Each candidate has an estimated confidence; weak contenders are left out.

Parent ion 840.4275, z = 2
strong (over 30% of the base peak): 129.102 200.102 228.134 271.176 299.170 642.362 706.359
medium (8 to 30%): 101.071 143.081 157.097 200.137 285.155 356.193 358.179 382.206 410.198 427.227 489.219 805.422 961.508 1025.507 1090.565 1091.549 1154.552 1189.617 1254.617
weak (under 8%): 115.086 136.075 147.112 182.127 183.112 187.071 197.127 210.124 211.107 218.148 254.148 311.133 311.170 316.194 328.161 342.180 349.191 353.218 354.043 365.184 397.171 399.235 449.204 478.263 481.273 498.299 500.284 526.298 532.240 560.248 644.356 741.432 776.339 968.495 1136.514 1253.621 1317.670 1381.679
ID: AAGVQVEGYVPMLM[+15.9949]AK [0.95]
Modifications: oxidation on M14; Monoisotopic mass: 1678.8423 Da; Bonds covered: 13 of 15; Neutral mass: 1678.840 Da; Residues the ladder does not order: P11-M12
Ion assignments: immonium Q at 101.07, a2+ at 115.09, y1-H2O+ at 129.10, immonium Y at 136.08, b2+ at 143.08, y1+ at 147.11, b3+ at 200.10, y2-H2O+ at 200.14, y2+ at 218.15, AGV internal at 228.13, a4+ at 271.18, GVQ internal at 285.16, b4+ at 299.17, AGVQ internal at 356.19, y3+ at 365.18, a5+ at 399.24, b5-NH3+ at 410.20, b5+ at 427.23, VEGY internal at 449.20, y4+ at 478.26, PMLM[+15.9949] internal at 489.22, a6+ at 498.30, b6+ at 526.30, y6-CH4SO+ at 642.36, y6+ at 706.36, y7-CH4SO+ at 741.43, y7+ at 805.42, y9-CH4SO+ at 961.51, y8+ at 968.50, y9+ at 1025.51, y10+ at 1154.55, y11-CH4SO+ at 1189.62, y11+ at 1253.62, y11+ M+1 at 1254.62, y12+ at 1381.68

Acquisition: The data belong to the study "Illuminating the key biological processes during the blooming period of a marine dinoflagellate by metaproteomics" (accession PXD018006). The sample was taken from Prorocentrum donghaiense. Metaproteomic comparison of field-collected cells of the bloom-forming marine dinoflagellate Prorocentrum donghaiense at non-bloom, mid-bloom and late-bloom stages, asking how high biomass growth is sustained under low CO2 and inorganic nutrients. The deposited runs appear to be high-pH fractions of peptide samples. The peptides result from digestion with trypsin. These are HCD spectra acquired on Q Exactive HF.